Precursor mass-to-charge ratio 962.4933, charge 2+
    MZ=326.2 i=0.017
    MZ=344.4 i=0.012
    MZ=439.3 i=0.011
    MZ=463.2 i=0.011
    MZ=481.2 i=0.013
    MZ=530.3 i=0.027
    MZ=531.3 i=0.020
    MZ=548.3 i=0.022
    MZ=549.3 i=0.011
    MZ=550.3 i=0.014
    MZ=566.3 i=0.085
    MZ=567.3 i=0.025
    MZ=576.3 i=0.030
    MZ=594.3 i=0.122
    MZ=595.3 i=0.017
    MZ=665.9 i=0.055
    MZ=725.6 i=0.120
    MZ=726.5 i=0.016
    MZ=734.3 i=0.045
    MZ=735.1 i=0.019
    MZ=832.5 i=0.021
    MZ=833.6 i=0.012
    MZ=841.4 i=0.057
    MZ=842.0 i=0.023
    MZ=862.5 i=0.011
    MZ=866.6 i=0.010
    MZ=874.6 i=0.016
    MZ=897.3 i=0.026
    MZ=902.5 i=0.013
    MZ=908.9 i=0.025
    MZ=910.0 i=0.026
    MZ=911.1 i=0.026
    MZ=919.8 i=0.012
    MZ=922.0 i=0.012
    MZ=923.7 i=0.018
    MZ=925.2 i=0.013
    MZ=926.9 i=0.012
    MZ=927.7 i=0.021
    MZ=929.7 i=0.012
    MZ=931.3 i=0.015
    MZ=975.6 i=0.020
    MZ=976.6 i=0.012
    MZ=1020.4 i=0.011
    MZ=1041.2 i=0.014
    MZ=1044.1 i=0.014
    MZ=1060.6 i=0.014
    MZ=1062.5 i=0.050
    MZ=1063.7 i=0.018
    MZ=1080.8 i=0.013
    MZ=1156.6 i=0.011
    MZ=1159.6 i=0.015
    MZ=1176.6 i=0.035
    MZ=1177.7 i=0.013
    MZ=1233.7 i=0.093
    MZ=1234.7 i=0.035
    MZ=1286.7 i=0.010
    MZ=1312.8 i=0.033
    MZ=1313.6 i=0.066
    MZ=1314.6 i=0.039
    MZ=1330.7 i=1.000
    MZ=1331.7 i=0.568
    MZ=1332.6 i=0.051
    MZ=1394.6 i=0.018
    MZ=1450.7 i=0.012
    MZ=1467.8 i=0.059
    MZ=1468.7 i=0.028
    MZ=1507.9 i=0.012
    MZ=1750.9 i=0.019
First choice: LETLHPGNSTTNEILER
Probability: 0.99
Error: +1.2 ppm
Matched intensity: 79%
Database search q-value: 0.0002
From protein: Sperm acrosome associated 9 (SPACA9, A0A8V1AHR8)
Species: Gallus gallus
Order not fixed by the main ion series: L1-E2, T3-L4, T10-E13, I14-R17
Ion assignments: 530.3 y4, 975.6 y8, 1062.5 y9, 1176.6 y10, 1233.7 y11, 1330.7 y12, 665.9 y12^2, 1467.8 y13, 734.3 y13^2, 841.4 y15^2, 594.3 b5, 1312.8 y12-H2O, 1313.6 y12-NH3, 725.6 y13-H2O^2, 832.5 y15-H2O^2, 576.3 b5-H2O, 566.3 a5, 595.3 b5 isotope, 976.6 y8 isotope, 1063.7 y9 isotope, 1177.7 y10 isotope, 1234.7 y11 isotope, 1314.6 y12-NH3 isotope, 1331.7 y12 isotope, 1468.7 y13 isotope

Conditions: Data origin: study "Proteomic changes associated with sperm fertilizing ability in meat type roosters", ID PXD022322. The sample comes from Gallus gallus. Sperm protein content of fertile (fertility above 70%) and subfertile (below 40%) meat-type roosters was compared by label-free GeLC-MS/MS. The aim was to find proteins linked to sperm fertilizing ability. Conditions of this sample: material: spermatozoa. The protease used was trypsin. The mass spectrometer used for acquisition was LTQ Orbitrap Velos. Fragment m/z values are accurate only to about 0.5.